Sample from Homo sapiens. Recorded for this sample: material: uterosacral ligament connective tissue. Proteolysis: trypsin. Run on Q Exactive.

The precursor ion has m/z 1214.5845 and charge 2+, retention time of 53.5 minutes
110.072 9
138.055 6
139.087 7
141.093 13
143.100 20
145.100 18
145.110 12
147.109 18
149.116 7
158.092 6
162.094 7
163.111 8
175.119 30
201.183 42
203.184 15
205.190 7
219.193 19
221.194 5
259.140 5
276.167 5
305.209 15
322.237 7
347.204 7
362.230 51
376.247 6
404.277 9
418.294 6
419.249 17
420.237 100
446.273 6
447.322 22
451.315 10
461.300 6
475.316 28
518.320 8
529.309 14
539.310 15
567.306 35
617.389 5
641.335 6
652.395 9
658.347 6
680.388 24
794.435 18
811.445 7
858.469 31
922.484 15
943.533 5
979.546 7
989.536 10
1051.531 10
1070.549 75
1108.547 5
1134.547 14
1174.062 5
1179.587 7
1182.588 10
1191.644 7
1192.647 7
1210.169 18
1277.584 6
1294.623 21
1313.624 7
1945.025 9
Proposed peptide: (+304.21)-DFLNQEGADPDSIEM(+15.99)VATR, probability 99%
Calculated mass: 2427.1531 Da; Error: +0.6 ppm; Explained intensity: 50%; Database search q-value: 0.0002; Protein match: Laminin subunit beta-2 (LAMB2, P55268); Taxon: Homo sapiens
Interpreted peaks:
y1	175.119
y2	276.167
y3	347.204
y4	446.273
y10	1134.547
b1	420.237
b2	567.306
b3	680.388
b4	794.435
b5	922.484
b6	1051.531
b7	1108.547
b8	1179.587
b9	1294.623
y1-NH3	158.092
y2-NH3	259.140
y5-CH4SO	529.309
y6-CH4SO	658.347
y8-CH4SO	858.469
y10-CH4SO	1070.549
y13-CH4SO	1313.624
b9-NH3	1277.584
a2	539.310
a3	652.395
parent-CH4SO 2+	1182.588